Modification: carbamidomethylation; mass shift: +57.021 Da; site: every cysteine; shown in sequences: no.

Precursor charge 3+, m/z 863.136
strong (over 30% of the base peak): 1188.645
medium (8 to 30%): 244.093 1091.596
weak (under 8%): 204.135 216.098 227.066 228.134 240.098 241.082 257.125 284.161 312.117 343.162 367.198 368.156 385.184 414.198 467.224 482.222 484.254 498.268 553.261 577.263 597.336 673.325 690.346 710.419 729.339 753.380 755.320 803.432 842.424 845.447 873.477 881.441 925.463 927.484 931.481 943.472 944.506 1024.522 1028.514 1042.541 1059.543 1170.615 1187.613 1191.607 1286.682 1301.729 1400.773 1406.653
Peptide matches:
1) DQVAYLIQQQVIPPFCNLLTVK (99%)
Modifications: only the fixed ones
Cleavages seen: 12 of 21
Taxon: Danio rerio
Observed mass: 2586.386 Da
Fragment matches: y9 (1091.596); y10 (1188.645); y11 (1301.729); b2 (244.093); b3 (343.162); b4 (414.198); b5 (577.263); b6 (690.346); b7 (803.432); b8 (931.481); b9 (1059.543); b10 (1187.613); b11 (1286.682); b2-NH3 (227.066); b6-NH3 (673.325); a2 (216.098); int(QV) (228.134); int(QQ) (257.125); int(QQQ) (385.184); int(QQQV) (484.254); int(IQQQ) (498.268); int(PPFCNL) (729.339)

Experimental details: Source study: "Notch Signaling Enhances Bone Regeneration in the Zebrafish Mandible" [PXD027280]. The biological material was derived from Danio rerio. Experimental condition: material: regenerating mandible tissue. Proteolysis was carried out with trypsin. The mass spectrometer was Q Exactive HF. Processing: isotope clusters collapsed and converted to charge 1; other peaks left as measured.